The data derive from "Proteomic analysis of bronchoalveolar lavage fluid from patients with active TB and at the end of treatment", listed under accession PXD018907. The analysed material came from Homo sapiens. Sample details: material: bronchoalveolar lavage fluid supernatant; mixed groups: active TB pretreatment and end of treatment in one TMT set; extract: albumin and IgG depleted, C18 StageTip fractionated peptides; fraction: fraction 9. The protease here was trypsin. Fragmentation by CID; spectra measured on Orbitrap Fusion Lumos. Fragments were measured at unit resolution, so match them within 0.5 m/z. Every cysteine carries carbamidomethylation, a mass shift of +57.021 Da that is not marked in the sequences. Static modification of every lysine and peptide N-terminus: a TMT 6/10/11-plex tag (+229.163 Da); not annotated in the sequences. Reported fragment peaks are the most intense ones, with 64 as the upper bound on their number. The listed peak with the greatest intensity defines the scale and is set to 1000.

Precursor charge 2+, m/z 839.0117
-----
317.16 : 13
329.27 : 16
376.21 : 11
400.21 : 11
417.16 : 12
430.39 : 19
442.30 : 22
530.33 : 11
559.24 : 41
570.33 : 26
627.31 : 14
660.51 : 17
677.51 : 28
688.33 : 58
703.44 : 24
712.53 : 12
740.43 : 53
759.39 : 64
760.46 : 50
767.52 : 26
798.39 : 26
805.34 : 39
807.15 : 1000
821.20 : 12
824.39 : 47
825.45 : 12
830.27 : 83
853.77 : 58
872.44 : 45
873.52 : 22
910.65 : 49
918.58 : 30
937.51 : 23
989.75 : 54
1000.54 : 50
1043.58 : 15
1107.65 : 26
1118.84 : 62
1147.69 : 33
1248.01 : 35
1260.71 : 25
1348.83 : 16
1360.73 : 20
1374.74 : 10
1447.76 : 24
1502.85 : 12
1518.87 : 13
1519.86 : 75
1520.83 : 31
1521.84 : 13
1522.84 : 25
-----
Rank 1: VLQGLLGPM[Oxidation]FK
Confidence in the match: 0.99
Share of listed intensity explained: 20%
Bond coverage: 6 of 10
Order not shown by the fragments: G4-L5, P8-K11
Fragment assignments:
767.52 y4
824.39 y5
937.51 y6
1107.65 y8
329.27 b1
442.30 b2
570.33 b3
740.43 b5
853.77 b6
910.65 b7
989.75 b8-H2O
830.27 parent-H2O²⁺
825.45 y5 M+1